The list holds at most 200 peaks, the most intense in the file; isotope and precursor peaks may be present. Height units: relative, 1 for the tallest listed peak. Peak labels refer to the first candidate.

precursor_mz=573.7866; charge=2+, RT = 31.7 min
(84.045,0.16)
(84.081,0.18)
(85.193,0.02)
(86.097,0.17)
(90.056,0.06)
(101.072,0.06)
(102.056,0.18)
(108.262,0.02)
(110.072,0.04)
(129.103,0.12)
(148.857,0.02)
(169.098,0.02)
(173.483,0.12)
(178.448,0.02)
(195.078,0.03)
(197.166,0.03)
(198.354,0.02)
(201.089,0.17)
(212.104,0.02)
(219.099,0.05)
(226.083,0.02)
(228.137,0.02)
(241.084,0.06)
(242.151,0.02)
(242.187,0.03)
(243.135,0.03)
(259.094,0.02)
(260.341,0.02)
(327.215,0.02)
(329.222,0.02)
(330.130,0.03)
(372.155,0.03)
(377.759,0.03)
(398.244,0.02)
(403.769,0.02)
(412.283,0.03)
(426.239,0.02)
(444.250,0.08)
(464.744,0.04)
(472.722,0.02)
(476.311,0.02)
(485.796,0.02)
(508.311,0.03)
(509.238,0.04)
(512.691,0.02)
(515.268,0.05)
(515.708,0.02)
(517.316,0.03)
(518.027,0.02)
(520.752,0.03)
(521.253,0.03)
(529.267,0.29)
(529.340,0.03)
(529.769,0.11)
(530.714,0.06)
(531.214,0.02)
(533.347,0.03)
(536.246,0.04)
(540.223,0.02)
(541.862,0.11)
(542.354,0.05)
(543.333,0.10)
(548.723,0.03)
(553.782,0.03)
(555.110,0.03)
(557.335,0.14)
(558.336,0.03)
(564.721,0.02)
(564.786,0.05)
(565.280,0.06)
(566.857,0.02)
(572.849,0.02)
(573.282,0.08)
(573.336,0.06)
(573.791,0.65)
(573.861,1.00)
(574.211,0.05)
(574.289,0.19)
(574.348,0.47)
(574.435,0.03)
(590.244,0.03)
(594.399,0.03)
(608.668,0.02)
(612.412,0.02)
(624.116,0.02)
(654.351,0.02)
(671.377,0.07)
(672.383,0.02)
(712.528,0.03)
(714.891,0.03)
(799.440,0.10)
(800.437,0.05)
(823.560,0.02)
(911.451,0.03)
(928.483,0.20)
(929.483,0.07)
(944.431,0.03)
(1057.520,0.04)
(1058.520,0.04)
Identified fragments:
84.05 → imm. E-H2O
84.08 → imm. K-NH3
86.10 → imm. L/I
90.06 → y1
101.07 → imm. Q
102.06 → imm. E
201.09 → y2-H2O
219.10 → y2
228.14 → internal IN
241.08 → internal EE-H2O
242.19 → b2
259.09 → internal EE
329.22 → b3
330.13 → y3-H2O
372.16 → internal NQE
426.24 → b4-H2O
444.25 → b4
464.74 → b8++
520.75 → b9-NH3++
521.25 → b9-NH3++ iso1
529.27 → b9++
529.34 → a5
529.77 → b9++ iso1
557.34 → b5
558.34 → b5 iso1
564.79 → p-H2O++
565.28 → p-NH3++
573.79 → p++
574.29 → p++ iso1
590.24 → y5
654.35 → b6-NH3
671.38 → b6
672.38 → b6 iso1
799.44 → b7
800.44 → b7 iso1
911.45 → b8-NH3
928.48 → b8
929.48 → b8 iso1
1057.52 → b9
1058.52 → b9 iso1
Peptide call: KLSDINQEEA
Conf.: near certain
Competing matches: -
Molecular formula: C47H79N13O20; Monoisotopic mass: 1145.5564 Da; Neutral mass: 1145.559 Da; Order not shown by the fragments: K1-L2

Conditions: The analysed material came from Homo sapiens. Sample conditions: run type: fraction series; strain: SK-N-MC expressing HLA-A*02:01; material: cells; health: Ewing sarcoma; treatment: interferon gamma; dose: 100 IU/mL; time: 24 h; extract: HLA class I peptides (bb7.2 immunoprecipitation); fraction: 10. Protease digestion: not performed. How were the spectra acquired? On Orbitrap Fusion, using HCD.